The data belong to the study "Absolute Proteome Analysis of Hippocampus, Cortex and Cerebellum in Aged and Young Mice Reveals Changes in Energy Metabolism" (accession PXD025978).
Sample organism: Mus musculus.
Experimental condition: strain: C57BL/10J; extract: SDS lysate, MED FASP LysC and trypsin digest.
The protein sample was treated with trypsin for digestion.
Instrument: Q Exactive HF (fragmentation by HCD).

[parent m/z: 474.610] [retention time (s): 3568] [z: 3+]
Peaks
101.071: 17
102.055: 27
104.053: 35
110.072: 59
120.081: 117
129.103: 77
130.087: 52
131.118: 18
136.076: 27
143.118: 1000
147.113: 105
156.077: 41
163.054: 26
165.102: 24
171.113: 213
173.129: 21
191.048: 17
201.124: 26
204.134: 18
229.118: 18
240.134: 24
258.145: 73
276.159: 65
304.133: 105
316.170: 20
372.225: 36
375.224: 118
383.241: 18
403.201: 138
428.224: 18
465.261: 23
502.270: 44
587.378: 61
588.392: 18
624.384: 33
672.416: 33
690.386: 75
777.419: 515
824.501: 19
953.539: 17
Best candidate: IQQVETVLQHVK (0.90)
Chemical formula: C63H108N18O19
Theoretical neutral mass: 1420.8038 Da
Matched intensity: 13%
Bonds covered: 5 of 11
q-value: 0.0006
Order not shown by the fragments: I1-V4, T6-V7, L8-Q9, H10-V11
Peak labels: 101.071 Imm-Q; 102.055 Imm-E; 110.072 Imm-H; 129.103 y1-H2O; 130.087 y1-NH3; 147.113 y1; 383.241 y3; 624.384 y5; 824.501 y7; 953.539 y8